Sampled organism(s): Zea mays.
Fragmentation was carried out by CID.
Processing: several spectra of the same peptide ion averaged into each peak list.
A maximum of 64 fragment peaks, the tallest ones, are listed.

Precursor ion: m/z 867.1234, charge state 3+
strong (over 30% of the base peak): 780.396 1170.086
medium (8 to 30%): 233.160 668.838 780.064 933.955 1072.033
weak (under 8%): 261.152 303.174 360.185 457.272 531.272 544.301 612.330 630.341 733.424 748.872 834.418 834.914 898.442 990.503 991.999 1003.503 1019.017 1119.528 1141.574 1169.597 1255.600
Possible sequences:
1) FIPVYLAQGILQ[Deamidated]HDPFEVLDQR, fair, 80%
2) FIPVYLAQ[Deamidated]GILQHDPFEVLDQR, speculative, 20%
Peak identities under the best match: y2 = 303.17, y4 = 531.27, y5 = 630.34, y8 = 1003.50, y10 = 1255.60, y14 2+ = 834.42, y15 2+ = 898.44, y16 2+ = 933.96, y17 2+ = 990.50, y18 2+ = 1072.03, y20 2+ = 1170.09, y20 3+ = 780.40, b2 = 261.15, b4 = 457.27, b6 = 733.42, y5-H2O = 612.33, a2 = 233.16, internal PVY = 360.19, internal PVYLA = 544.30, y14 2+ isotope = 834.91